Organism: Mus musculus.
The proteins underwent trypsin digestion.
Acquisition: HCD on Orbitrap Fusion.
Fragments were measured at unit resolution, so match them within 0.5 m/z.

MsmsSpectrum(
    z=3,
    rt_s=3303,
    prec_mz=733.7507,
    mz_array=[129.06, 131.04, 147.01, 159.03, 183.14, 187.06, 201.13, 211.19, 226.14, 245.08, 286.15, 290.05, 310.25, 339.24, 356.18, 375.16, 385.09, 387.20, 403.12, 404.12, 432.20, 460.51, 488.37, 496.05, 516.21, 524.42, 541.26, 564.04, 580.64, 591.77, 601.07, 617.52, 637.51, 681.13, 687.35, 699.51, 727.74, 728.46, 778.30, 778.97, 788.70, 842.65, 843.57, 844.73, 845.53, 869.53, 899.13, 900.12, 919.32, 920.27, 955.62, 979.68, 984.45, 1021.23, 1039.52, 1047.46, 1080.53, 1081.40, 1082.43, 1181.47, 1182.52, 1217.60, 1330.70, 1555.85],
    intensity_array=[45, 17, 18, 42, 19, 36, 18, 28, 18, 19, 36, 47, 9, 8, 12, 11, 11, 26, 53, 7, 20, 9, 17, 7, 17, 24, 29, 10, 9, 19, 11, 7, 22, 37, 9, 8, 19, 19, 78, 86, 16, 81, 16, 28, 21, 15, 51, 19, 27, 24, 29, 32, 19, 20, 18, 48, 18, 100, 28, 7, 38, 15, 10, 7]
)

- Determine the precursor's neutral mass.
  Take the m/z, subtract 1.00728, multiply what remains by 3, and you get 2198.230 Da.

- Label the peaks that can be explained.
  * 147.01 = y1 +K
* 432.20 = y4 +PST
* 919.32 = y8
* 496.05 = y9^2 +A
* 1047.46 = y10 +G
* 524.42 = y10^2
* 580.64 = y11^2 +L
* 1217.60 = y12 +G
* 1330.70 = y13 +L
* 1555.85 = y15 +PQ
* 778.30 = y15^2
* 842.65 = y16^2 +K
* 899.13 = y17^2 +L
* 955.62 = y18^2 +L
* 637.51 = y18^3
* 1021.23 = y19^2 +M
* 681.13 = y19^3
* 159.03 = b2 +SA
* 290.05 = b3 +M
* 403.12 = b4 +L
* 516.21 = b5 +L
* 869.53 = b8 +KPQ
* 1039.52 = b10 +LG
* 129.06 = y1-18
* 385.09 = b4-18
* 131.04 = a2
* 375.16 = a4
* 727.74 = precursor-18^3
* 404.12 = b4 iso1

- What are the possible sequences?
  SAMLLKPQLGLGAMSRLPSTK, secure

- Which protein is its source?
  Microtubule-associated tumor suppressor candidate 2 homolog (Mtus2, Q3UHD3), residues 747 to 767.